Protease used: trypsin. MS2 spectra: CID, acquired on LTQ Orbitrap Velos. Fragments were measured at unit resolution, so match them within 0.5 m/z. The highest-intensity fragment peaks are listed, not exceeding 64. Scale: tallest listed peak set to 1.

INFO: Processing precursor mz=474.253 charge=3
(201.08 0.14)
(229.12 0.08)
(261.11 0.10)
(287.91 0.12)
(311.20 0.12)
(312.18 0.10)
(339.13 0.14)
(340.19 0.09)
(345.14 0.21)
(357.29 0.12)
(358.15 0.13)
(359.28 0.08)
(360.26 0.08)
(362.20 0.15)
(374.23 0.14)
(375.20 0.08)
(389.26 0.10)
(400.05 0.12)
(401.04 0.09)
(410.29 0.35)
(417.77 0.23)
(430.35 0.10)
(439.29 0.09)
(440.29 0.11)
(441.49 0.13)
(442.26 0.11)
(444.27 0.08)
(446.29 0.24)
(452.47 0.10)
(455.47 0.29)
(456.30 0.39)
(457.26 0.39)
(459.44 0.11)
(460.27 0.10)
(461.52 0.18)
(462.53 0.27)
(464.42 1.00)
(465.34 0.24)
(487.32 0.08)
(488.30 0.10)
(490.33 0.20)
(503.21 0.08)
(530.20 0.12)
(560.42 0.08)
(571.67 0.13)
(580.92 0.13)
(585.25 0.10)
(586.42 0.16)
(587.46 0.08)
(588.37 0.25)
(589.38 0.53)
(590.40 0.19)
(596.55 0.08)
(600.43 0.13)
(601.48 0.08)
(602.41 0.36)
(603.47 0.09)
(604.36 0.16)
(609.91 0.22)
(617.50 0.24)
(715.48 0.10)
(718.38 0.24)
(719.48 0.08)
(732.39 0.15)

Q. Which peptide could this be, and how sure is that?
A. FIQNVSQELTNK [confident, 99%]

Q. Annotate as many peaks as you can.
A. b5 602.41, y7^2 410.29, b6^2 or y3-17 345.14, y5 604.36, y6 732.39, y3 362.20, y10^2 or b10^2 580.92, b3 389.26, y2 or b2 261.11, b5 isotope 603.47, b4 503.21